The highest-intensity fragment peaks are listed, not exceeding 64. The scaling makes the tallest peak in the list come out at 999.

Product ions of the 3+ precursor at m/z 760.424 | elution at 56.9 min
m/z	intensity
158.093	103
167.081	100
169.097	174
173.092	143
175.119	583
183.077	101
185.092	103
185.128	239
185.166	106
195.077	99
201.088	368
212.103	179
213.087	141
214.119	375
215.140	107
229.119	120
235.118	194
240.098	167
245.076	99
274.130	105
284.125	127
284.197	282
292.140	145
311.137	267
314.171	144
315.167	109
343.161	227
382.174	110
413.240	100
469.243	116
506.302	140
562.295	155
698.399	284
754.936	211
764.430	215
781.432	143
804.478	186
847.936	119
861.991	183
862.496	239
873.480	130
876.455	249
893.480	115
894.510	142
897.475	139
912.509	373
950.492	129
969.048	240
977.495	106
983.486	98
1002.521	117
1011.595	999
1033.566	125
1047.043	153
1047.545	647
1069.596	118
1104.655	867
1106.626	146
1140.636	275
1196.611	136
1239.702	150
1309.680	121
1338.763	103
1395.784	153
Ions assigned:
| m/z | ion |
|---|---|
| 175.119 | y1 |
| 781.432 | y7 |
| 894.510 | y8 |
| 1104.655 | y10 |
| 1338.763 | y12 |
| 1395.784 | y13 |
| 698.399 | y13^2+ |
| 754.936 | y14^2+ |
| 804.478 | y15^2+ |
| 861.991 | y16^2+ |
| 912.509 | y17^2+ |
| 969.048 | y18^2+ |
| 1033.566 | y19^2+ |
| 214.119 | b3 |
| 343.161 | b4 |
| 158.093 | y1-NH3 |
| 315.167 | a4 |
| 292.140 | internal GPH |
| 314.171 | internal AEL |
| 862.496 | y16^2+ M+1 |
Plausible peptides: {"AAAELTDVLGPHPLLAEAVHVR": "99%"}
Mods: none
Elemental formula: C102H167N29O30
Theoretical neutral mass: 2278.2434 Da
Bonds covered: 12 of 21
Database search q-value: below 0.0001
Species: Streptomyces peucetius
Order not shown by the fragments: P11-H12, P13-L14, A16-V21

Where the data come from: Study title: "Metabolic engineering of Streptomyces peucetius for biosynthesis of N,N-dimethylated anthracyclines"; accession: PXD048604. Sampled organism(s): Streptomyces peucetius subsp. caesius. Digested with trypsin. MS instrument: Q Exactive HF | fragmentation: HCD.